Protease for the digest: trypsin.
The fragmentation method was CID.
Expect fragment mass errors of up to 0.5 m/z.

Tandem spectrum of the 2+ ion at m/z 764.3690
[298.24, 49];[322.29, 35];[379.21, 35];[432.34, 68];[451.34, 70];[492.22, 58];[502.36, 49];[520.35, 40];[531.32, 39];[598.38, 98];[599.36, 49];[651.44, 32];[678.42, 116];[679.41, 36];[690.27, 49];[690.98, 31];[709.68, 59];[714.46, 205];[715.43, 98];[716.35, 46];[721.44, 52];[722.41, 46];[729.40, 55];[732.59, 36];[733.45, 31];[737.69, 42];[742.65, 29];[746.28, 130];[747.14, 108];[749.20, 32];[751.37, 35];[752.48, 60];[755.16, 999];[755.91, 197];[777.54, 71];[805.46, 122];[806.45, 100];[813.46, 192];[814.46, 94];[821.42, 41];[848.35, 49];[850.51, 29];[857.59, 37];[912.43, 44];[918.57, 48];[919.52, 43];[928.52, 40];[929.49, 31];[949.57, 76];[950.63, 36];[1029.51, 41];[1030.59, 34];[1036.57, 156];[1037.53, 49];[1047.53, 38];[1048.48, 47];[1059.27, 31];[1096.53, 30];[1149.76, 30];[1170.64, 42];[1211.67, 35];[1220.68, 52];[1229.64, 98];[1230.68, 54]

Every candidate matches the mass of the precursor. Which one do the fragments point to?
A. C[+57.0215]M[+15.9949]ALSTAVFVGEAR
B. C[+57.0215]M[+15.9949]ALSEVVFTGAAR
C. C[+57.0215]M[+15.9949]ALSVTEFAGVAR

Option A: C[+57.0215]M[+15.9949]ALSTAVFVGEAR. The b and y ion matches total 14 for A, 8 for B and 9 for C.

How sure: confident, 99%
Interpreted peaks:
y4 432.34
y5 +V 531.32
y6 +F 678.42
y7 +V 777.54
y9 +TA 949.57
y10 +S 1036.57
y11 +L 1149.76
y12 +A 1220.68
b3 +C[+57.0215]M[+15.9949]A 379.21
b4 +L 492.22
b7 +STA 751.37
b8 +V 850.51
b10 +FV 1096.53
p-H2O++ 755.16
y6 isotope 679.41
y9 isotope 950.63
y10 isotope 1037.53